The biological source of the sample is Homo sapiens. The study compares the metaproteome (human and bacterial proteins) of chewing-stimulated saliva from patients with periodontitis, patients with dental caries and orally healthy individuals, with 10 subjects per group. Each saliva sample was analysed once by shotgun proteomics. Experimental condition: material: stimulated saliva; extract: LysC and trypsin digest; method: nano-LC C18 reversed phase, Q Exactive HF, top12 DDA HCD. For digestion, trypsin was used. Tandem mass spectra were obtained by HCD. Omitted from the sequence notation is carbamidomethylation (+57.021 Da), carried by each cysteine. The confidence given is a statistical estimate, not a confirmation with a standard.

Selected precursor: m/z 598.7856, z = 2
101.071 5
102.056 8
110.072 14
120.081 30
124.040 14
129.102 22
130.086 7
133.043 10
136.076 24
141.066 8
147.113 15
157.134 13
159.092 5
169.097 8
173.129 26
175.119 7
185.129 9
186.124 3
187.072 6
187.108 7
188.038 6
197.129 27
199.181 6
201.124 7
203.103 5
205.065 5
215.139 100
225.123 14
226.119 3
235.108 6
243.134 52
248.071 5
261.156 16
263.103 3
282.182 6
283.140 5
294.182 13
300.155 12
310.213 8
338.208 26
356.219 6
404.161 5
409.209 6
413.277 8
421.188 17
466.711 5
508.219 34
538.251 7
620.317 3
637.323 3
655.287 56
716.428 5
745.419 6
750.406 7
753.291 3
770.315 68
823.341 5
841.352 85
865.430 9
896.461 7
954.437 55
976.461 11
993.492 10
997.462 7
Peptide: Q[Deamidated]LLADFSCNK
Confidence: 99%
Modifications: deamidation on Q1
Theoretical neutral mass: 1195.5543 Da
Explained intensity: 69%
From protein: Protein-glutamine gamma-glutamyltransferase E (TGM3, Q08188)
Protein's organism: Homo sapiens
Order not fixed by the main ion series: Q1-L2
Peak annotations: 147.11 is y1, 261.16 is y2, 421.19 is y3, 508.22 is y4, 655.29 is y5, 770.32 is y6, 841.35 is y7, 954.44 is y8, 243.13 is b2, 356.22 is b3, 129.10 is y1-H2O, 130.09 is y1-NH3, 404.16 is y3-NH3, 753.29 is y6-NH3, 823.34 is y7-H2O, 225.12 is b2-H2O, 338.21 is b3-H2O, 102.06 is a1, 215.14 is a2, 157.13 is internal LA-CO, 185.13 is internal LA, 187.07 is internal AD, 235.11 is internal FS, 248.07 is internal SC, 263.10 is internal DF, 300.16 is internal LAD, 120.08 is Imm-F, 133.04 is Imm-C(cam)